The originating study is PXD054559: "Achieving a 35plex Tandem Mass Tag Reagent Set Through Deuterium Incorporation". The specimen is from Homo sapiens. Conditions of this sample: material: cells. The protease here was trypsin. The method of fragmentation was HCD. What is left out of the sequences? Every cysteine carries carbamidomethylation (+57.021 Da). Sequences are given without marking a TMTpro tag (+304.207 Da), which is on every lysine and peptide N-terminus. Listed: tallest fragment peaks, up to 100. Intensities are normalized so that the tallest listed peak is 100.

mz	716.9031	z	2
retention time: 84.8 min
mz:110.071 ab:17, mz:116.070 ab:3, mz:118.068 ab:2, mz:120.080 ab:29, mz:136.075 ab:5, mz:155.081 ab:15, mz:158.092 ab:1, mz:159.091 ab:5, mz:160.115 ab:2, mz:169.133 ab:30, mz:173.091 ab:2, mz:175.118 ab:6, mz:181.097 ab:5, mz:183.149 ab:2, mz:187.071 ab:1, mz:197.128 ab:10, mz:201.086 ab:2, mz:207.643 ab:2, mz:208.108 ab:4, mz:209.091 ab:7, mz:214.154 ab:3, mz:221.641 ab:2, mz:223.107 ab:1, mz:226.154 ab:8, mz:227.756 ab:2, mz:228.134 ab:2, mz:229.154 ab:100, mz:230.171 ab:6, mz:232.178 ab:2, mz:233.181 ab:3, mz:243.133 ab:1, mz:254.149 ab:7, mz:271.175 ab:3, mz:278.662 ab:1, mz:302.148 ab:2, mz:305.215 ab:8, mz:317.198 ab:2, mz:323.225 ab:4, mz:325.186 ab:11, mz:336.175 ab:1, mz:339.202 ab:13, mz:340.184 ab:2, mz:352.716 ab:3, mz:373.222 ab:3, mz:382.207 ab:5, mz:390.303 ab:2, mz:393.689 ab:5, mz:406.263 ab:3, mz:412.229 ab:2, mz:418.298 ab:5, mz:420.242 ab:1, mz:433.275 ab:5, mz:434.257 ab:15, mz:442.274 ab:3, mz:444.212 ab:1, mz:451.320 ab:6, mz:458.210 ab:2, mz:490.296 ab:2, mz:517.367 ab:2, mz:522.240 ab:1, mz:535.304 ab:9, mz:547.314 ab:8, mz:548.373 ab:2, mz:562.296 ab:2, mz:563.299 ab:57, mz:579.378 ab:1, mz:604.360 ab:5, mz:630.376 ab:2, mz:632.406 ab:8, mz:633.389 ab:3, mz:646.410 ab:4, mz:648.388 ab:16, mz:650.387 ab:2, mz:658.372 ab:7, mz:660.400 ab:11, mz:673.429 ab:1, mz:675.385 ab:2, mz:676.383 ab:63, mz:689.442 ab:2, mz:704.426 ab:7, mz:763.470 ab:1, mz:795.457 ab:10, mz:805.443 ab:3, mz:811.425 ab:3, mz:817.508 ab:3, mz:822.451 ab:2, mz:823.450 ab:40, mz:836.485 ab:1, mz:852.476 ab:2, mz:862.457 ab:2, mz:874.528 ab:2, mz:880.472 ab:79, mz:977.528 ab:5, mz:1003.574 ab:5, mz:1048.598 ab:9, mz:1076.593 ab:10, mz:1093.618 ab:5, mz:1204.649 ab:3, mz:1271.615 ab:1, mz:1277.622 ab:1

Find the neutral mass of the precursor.
Mass (neutral) 1431.792 Da, computed as (m/z − 1.00728) × 2.

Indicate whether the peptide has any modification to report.
The answer is no.

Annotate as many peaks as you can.
immonium F (120.080) | int GP (155.081) | int PV-28 (169.133) | int PV (197.128) | int VQ (228.134) | y2 (229.154) | int EI (243.133) | int GPV (254.149) | int FGP (302.148) | tag ion (305.215) | int PVQ (325.186) | y3-18 (339.202) | y3-17 (340.184) | int GPVQ (382.207) | a1 (406.263) | b1 (434.257) | a2 (535.304) | b2 (563.299) | a3 (648.388) | b3-18 (658.372) | b3 (676.383) | a4 (795.457) | b4-18 (805.443) | b4 (823.450) | a5 (852.476) | b5-18 (862.457) | b5 (880.472) | b6 (977.528) | a7 (1048.598) | b7 (1076.593) | b8 (1204.649)

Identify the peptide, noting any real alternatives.
EEIFGPVQPL (0.85) / EEIFGPVQPI (0.10)
Mass alone cannot separate the I and L versions.

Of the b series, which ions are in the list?
b1, b2, b3, b4, b5, b6, b7 and b8.

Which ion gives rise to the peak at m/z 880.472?
The ion b5 accounts for m/z 880.472: the first 5 residues (EEIFG), charge 1+.